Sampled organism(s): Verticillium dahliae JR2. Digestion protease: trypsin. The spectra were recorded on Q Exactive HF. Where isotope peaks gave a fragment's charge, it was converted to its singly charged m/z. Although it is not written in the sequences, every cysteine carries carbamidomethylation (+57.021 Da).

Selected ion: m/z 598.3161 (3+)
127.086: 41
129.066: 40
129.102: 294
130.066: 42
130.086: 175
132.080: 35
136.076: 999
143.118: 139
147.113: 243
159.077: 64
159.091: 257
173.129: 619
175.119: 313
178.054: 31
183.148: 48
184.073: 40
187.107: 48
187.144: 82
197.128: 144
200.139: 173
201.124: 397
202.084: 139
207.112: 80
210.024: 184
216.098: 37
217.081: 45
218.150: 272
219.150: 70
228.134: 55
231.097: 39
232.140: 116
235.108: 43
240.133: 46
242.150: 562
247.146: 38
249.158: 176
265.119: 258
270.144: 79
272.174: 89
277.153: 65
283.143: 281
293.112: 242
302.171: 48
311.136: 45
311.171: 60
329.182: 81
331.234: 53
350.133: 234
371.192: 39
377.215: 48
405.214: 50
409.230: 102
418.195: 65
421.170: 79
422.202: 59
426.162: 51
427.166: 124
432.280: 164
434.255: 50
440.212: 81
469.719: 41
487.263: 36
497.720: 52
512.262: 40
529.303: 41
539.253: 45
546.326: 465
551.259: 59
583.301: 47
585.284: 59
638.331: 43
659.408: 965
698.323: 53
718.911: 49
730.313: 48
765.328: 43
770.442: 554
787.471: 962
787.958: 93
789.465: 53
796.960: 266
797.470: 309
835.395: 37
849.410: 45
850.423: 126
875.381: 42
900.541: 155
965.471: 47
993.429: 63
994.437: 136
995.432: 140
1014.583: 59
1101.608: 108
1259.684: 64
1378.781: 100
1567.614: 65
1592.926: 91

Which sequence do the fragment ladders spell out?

The precursor ion (m/z 598.3161, charge 3+) has a neutral mass of 1791.926 Da.

y ladder as read from the C-terminus, with water plus a proton (19.018) as the base:
y1 147.113: +128.095 = K
y2 218.150: +71.037 = A
y3 331.234: +113.084 = L/I
y4 432.280: +101.046 = T
y5 546.326: +114.046 = N
y6 659.408: +113.082 = L/I
y7 787.471: +128.063 = Q
y8 900.541: +113.070 = L/I
y9 1014.583: +114.042 = N
y10 1101.608: +87.025 = S
y12 1259.684: +158.076 = a gap that could be A + S, or G + T
Taking the last y ion from MH+ leaves 533.25 = a stretch of undetermined residues

b series, N-terminal residue first, counted from a proton (1.007):
b(n) 129.066: +128.059 = a gap that could be Q, or A + G
b(n) 242.150: +113.084 = L/I
b(n) 405.214: +163.064 = Y

Joining the ladders at b 405.214 and y 1259.684: 129.04 = E

What the steps support is <128.059>LYE<158.076>SNLQLNTLAK; they leave the rest open. Each L may be isoleucine.

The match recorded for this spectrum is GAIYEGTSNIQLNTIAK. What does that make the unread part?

128.059 Da is GA, whose residues add up to 128.059.
158.076 Da is GT, whose residues add up to 158.069.
The peptide's calculated mass is 1791.937 Da.

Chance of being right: 90%
Fragment matches:
- immonium Y, 136.076
- y6, 659.408
- y7, 787.471
- b3, 242.150
- y7-NH3, 770.442
- y5, 546.326
- y2-NH3, 201.124
- y1-H2O, 129.102
- y2, 218.150
- int(YE-CO), 265.119
- y1, 147.113
- int(YE), 293.112
- int(YEG), 350.133
- int(IY-CO), 249.158
- y1-NH3, 130.086
- y2-H2O, 200.139
- y4, 432.280
- y8, 900.541
- int(SN), 202.084
- y10, 1101.608
- int(LNT), 329.182
- int(IY), 277.153
- y12, 1259.684
- int(GT), 159.077
- int(LNT-H2O), 311.171
- y9, 1014.583
- int(NI), 228.134
- y3, 331.234
- b4, 405.214
- a4, 377.215
- b9-H2O, 875.381
- y5-NH3, 529.303
- b2, 129.066
- int(SN-H2O), 184.073
- int(NT), 216.098